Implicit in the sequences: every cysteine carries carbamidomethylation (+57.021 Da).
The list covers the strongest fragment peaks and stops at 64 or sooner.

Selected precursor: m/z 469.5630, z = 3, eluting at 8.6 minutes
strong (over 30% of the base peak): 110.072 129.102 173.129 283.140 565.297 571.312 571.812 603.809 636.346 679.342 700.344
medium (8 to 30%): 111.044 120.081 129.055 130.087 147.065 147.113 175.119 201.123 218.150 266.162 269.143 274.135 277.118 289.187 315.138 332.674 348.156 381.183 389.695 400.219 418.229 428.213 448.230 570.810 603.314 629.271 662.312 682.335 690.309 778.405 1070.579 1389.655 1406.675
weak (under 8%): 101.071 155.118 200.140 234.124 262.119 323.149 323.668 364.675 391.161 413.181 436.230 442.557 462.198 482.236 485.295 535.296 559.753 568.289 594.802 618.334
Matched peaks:
147.113  y(1) +K
218.150  y(2) +A
289.187  y(3) +A
418.229  y(4) +E
565.297  y(5) +F
679.342  y(6) +N
778.405  y(7) +V
266.162  b(2) +HK
482.236  b(4) +SE
629.271  b(5) +M(ox)
315.138  b(5)^2+
364.675  b(6)^2+ +V
559.753  b(9)^2+ +NFE
129.102  y(1)-H2O
130.087  y(1)-NH3
200.140  y(2)-H2O
201.123  y(2)-NH3
400.219  y(4)-H2O
662.312  y(6)-NH3
413.181  b(7)-NH3^2+
448.230  prec-CH4SO^3+
1406.675  prec
348.156  int(FEA)
391.161  int(NFE)
462.198  int(NFEA)
110.072  immonium H
120.081  immonium F
Best hit: HKSEM(ox)VNFEAAK
Certainty: very high
Mods: oxidation on M5
Calculated mass: 1405.6660 Da
Precursor mass error: +0.8 ppm
Matched intensity: 40%
Cleavages seen: 9 of 11
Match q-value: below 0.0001
Source protein: Coatomer subunit gamma (SMACR_05435, A0A8S8ZPL8)
Position in protein: 278-289
Species: Sordaria macrospora

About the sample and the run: Taxonomy: Sordaria macrospora. Conditions of this sample: strain: R19027 (wild type); genotype: wild type; genome: PRJNA391581; material: mycelium; time: 7 days; medium: BMM liquid medium; method: trypsin digestion, pH 8. The digest was prepared with trypsin.